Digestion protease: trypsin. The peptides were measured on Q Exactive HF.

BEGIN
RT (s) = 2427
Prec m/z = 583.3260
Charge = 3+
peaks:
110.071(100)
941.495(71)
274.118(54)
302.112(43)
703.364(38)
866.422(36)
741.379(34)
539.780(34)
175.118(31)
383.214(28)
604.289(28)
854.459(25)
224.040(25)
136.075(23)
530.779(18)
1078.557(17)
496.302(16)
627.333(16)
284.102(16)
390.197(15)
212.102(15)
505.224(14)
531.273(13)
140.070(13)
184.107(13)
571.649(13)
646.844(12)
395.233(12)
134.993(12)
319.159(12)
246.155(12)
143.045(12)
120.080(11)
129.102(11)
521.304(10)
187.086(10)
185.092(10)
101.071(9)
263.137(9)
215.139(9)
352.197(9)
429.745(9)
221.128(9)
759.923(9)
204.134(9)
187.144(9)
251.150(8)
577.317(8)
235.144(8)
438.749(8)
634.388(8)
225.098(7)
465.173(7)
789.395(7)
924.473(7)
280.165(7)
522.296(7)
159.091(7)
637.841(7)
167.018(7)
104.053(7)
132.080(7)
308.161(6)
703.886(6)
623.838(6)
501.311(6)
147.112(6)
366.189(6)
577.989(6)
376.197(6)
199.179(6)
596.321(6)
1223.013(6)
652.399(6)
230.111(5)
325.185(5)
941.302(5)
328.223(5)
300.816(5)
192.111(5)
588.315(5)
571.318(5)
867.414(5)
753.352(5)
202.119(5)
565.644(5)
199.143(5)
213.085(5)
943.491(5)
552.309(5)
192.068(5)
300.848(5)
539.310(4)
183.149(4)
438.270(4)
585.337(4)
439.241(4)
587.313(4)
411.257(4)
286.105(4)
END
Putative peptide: QTLLTLHSLNMLHAR
ID confidence: very high, 99%
Next best: nothing close
Mods: none
Elemental formula: C76H130N24O21S
Monoisotopic mass: 1746.9563 Da
Error: -0.1 ppm
Annotated peaks:
- 101.071: a1+
- 104.053: immonium M
- 110.071: immonium H
- 175.118: y1+
- 187.144: TL-CO internal
- 192.111: y3++
- 202.119: a2+
- 212.102: b2-H2O+
- 213.085: b2-NH3+
- 215.139: TL internal
- 225.098: HS internal
- 230.111: b2+
- 246.155: y2+
- 251.150: LH internal
- 325.185: b3-H2O+
- 328.223: TLL internal
- 352.197: TLH internal
- 366.189: y3-NH3+
- 383.214: y3+
- 395.233: b7-H2O++
- 438.270: b4-H2O+
- 438.749: b8-H2O++
- 439.241: b8-NH3++
- 496.302: y4+
- 530.779: y9-H2O++
- 531.273: y9-NH3++
- 539.310: b5-H2O+
- 539.780: y9++
- 552.309: b10-H2O++
- 577.317: prec-H2O+++
- 587.313: y10-H2O++
- 596.321: y10++
- 627.333: y5+
- 637.841: y11-H2O++
- 646.844: y11++
- 652.399: b6-H2O+
- 741.379: y6+
- 759.923: y13++
- 854.459: y7+
- 924.473: y8-NH3+
- 941.495: y8+
- 1078.557: y9+
Likely interfering peptide: DWYVVDADGK (2+), giving y1+ 147.112, y2+ 204.134, b2+ 302.112, y3+ 319.159, y4+ 390.197, b3+ 465.173, y5+ 505.224, y6+ 604.289, y8+ 866.422